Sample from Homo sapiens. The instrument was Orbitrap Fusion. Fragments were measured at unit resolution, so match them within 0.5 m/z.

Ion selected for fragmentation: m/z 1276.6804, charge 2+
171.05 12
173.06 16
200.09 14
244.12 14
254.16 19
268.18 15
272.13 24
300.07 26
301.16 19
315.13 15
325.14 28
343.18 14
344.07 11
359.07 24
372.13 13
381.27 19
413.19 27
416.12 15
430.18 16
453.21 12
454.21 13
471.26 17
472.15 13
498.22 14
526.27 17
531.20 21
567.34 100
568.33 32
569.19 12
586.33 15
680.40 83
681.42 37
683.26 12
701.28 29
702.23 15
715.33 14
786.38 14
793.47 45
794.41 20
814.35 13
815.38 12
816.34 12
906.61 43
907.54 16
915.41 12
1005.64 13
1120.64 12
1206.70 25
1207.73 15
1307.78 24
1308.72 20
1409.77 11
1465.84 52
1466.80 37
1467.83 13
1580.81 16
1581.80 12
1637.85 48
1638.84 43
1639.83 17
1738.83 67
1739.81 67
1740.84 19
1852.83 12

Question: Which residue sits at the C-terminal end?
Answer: K, that is, lysine.

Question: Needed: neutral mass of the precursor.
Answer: Computed: 2551.346 Da. Method: (m/z − 1.00728) × 2.

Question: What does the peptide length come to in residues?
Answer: Its length is 25 residues.

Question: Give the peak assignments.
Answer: 171.05 -> b2 | 244.12 -> a3 | 254.16 -> b3-18 | 268.18 -> y2 | 272.13 -> b3 | 315.13 -> a4 | 325.14 -> b4-18 | 343.18 -> b4 | 381.27 -> y3 | 453.21 -> b5-18 | 454.21 -> b5-17 | 471.26 -> b5 | 567.34 -> y5 | 568.33 -> y5+i | 586.33 -> b6 | 680.40 -> y6 | 681.42 -> y6+i | 683.26 -> b7-18 | 701.28 -> b7 | 702.23 -> b7+i | 786.38 -> a8 | 793.47 -> y7 | 794.41 -> y7+i | 814.35 -> b8 | 906.61 -> y8 | 907.54 -> y8+i | 915.41 -> b9 | 1005.64 -> y9 | 1206.70 -> y11 | 1207.73 -> y11+i | 1307.78 -> y12 | 1308.72 -> y12+i | 1465.84 -> y14 | 1466.80 -> y14+i | 1580.81 -> y15 | 1581.80 -> y15+i | 1637.85 -> y16 | 1638.84 -> y16+i | 1738.83 -> y17 | 1739.81 -> y17+i

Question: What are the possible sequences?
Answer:
1. VATAQDDITGDGTTSNVLIIGELLK[Label:13C(6)15N(2)] [99%]

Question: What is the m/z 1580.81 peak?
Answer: m/z 1580.81 is identified as y15, representing the last 15 residues (DGTTSNVLIIGELLK), charge 1+.

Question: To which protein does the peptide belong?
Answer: T-complex protein 1 subunit zeta (CCT6A, P40227), residues 80 to 104.

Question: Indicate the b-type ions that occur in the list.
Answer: b2, b3, b4, b5, b6, b7, b8 and b9.

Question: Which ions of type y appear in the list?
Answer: y2, y3, y5, y6, y7, y8, y9, y11, y12, y14, y15, y16 and y17.